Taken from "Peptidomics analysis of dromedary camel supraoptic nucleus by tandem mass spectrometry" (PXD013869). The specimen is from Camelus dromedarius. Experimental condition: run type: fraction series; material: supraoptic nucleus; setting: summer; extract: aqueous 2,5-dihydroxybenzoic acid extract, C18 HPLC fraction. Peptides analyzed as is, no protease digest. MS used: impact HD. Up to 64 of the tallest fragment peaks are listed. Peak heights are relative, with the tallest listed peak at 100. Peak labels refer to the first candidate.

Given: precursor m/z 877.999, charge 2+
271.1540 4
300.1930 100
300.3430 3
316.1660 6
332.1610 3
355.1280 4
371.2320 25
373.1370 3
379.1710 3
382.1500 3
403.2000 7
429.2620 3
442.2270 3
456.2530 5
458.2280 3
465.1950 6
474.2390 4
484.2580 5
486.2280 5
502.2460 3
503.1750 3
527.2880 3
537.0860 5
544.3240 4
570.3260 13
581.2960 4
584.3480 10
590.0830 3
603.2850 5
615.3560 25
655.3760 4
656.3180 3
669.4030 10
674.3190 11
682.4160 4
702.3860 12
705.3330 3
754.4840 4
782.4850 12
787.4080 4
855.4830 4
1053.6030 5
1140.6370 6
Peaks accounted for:
| m/z | ion |
|---|---|
| 300.1930 | y3 |
| 316.1660 | int. PFA |
| 332.1610 | int. SPF |
| 371.2320 | y4 |
| 403.2000 | int. ASPF |
| 456.2530 | int. NEVI |
| 484.2580 | int. PFAPA |
| 570.3260 | b5 |
| 615.3560 | y6 |
| 669.4030 | b6 |
| 702.3860 | y7 |
| 754.4840 | a7 |
| 782.4850 | b7 |
| 1053.6030 | b10 |
| 1140.6370 | b11 |
Interpretation: VVKNEVIAEASPFAPAL
Certainty: 90%
Explained intensity: 67%
Cleavages seen: 7 of 16
From protein: Microtubule-associated protein (Cadr_000007145, A0A5N4E6K7)